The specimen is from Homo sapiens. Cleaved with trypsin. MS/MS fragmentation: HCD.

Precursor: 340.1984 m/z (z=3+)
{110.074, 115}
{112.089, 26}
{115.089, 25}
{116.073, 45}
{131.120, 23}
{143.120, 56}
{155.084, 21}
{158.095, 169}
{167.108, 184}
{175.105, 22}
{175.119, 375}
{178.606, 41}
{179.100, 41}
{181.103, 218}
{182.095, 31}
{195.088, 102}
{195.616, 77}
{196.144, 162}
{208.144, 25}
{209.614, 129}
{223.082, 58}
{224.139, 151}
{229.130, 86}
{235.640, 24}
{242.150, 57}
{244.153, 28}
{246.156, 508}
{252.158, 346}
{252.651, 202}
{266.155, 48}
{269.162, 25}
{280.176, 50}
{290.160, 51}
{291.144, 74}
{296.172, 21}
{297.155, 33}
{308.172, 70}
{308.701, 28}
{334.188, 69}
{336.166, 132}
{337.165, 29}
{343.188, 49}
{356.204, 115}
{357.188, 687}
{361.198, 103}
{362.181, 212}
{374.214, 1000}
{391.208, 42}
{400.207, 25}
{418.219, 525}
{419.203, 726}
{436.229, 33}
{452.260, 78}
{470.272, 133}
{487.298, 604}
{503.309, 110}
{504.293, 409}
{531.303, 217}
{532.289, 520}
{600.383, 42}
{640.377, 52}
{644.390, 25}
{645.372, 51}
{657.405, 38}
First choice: (-17.03)-QLHGLLQAR, 99%
PTMs: cyclisation to pyroglutamate on the N-terminus | Monoisotopic mass: 1017.5720 Da | Share of listed intensity explained: 64% | Protein match: Multiple inositol polyphosphate phosphatase 1 (MINPP1, Q9UNW1) | Neutral mass: 1017.573 Da
Annotated peaks:
mz,ion
374.21,y3+
419.20,b4+
357.19,y3-NH3+
487.30,y4+
532.29,b5+
246.16,y2+
504.29,a5+
175.12,y1+
362.18,b3+
158.10,y1-NH3+
470.27,y4-NH3+
356.20,y3-H2O+
110.07,imm H
195.09,int. HG
229.13,y2-NH3+
308.17,int. LHG
334.19,a3+
242.15,int. LQ
640.38,y6-NH3+
645.37,b6+
391.21,a4+
600.38,y5+
179.10,y3-NH3++
657.41,y6+
244.15,y4++
235.64,y4-NH3++